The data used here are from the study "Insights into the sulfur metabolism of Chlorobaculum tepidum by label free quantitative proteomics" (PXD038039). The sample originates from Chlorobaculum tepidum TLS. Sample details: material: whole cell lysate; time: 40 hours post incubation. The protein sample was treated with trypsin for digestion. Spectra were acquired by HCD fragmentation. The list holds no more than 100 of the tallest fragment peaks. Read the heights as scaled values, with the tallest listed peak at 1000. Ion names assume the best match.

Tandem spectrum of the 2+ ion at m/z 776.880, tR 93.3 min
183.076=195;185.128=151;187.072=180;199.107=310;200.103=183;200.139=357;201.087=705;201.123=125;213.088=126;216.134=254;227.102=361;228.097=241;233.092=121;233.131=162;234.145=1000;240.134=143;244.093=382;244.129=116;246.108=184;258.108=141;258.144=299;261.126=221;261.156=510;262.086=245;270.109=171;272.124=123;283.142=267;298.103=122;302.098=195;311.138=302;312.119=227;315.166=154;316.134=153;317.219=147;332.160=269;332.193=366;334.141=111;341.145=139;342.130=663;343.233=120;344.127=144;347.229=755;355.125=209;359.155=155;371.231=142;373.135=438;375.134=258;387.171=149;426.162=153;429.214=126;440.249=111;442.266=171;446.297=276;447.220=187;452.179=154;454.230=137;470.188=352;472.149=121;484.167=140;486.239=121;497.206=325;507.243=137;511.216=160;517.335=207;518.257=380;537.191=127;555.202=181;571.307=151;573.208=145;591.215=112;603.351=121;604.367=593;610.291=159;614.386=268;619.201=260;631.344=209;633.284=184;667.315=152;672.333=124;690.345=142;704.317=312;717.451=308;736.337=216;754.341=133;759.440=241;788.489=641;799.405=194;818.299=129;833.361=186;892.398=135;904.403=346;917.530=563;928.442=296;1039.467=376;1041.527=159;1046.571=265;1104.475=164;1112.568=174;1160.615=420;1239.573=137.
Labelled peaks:
y2+ +SK 234.145
y3+ +I 347.229
y4+ +V 446.297
y5+ +A 517.335
y6+ +S 604.367
y7+ +I 717.451
y8+ +A 788.489
y9+ +E 917.530
y10+ +E 1046.571
y11+ +N 1160.615
b3+ +SGT 246.108
y2-H2O+ 216.134
b3-H2O+ 228.097
b4-H2O+ 375.134
b6-NH3+ 619.201
b8-H2O+ 818.299
int(SAV-H2O) 240.134
int(SAV) 258.144
int(NEE-H2O) 355.125
int(ISAV) 371.231
int(NEE) 373.135
Assignment: SGTM(+15.99)NEEAISAVISK
Confidence: 99%
Theoretical neutral mass: 1551.7450 Da; Backbone bonds with an ion: 11 of 14; Residues the ladder does not order: S1-T3, S14-K15
Looks chimeric with: YSVM(+15.99)LGSPEDQAEAEADADAKN/3 at m/z 776.34, with y2+ 261.156, y3+ 332.193, y4+ 447.220, b4+ 497.206, y5+ 518.257, b5+ 610.291, y6+ 633.284, b6+ 667.315, y7+ 704.317, b7+ 754.341, y8+ 833.361, y9+ 904.403, y11+ 1104.475